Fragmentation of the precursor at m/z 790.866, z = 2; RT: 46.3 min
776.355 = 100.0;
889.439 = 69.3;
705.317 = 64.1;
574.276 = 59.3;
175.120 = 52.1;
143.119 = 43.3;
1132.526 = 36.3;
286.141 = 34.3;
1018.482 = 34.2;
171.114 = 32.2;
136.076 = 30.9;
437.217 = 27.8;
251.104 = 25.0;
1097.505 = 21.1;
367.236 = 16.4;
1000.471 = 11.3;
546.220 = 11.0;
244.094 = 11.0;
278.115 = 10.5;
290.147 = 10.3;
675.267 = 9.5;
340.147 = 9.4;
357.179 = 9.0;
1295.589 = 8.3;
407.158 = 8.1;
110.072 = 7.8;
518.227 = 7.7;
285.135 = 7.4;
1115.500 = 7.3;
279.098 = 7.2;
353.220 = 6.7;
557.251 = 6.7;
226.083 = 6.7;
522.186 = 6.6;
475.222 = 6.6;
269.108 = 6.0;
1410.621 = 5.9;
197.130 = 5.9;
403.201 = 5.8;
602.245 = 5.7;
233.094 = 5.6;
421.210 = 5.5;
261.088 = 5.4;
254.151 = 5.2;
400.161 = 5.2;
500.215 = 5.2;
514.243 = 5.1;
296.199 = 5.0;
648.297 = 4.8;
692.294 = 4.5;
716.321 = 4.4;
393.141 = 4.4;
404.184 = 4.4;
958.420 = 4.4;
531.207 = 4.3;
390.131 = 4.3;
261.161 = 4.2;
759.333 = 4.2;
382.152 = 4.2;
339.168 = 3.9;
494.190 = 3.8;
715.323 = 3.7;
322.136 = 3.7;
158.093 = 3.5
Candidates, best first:
1) GLDYNELAMHFDR: confident
Modifications: none; Calculated monoisotopic mass: 1579.7089 Da; Protein: TBC1 domain family member 25 (TBC1D25, Q3MII6); Order not shown by the fragments: G1-L2
Peak labels: 110.072 = imm. H | 136.076 = imm. Y | 143.119 = a2 | 158.093 = y1-17 | 171.114 = b2 | 175.120 = y1 | 226.083 = NE-18 internal | 244.094 = NE internal | 251.104 = DY-28 internal | 269.108 = MH internal | 278.115 = YN internal | 279.098 = DY internal | 285.135 = HF internal | 286.141 = b3 | 290.147 = y2 | 339.168 = NEL-18 internal | 340.147 = AMH internal | 357.179 = NEL internal | 393.141 = DYN internal | 400.161 = HFD internal | 407.158 = YNE internal | 437.217 = y3 | 522.186 = DYNE internal | 531.207 = MHFD internal | 546.220 = b5-17 | 557.251 = y4-17 | 574.276 = y4 | 648.297 = y10^2+ | 675.267 = b6-17 | 692.294 = b6 | 705.317 = y5 | 759.333 = y6-17 | 776.355 = y6 | 889.439 = y7 | 1000.471 = y8-18 | 1018.482 = y8 | 1115.500 = y9-17 | 1132.526 = y9 | 1295.589 = y10 | 1410.621 = y11

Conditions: The sample comes from Homo sapiens. Acquired with HCD fragmentation.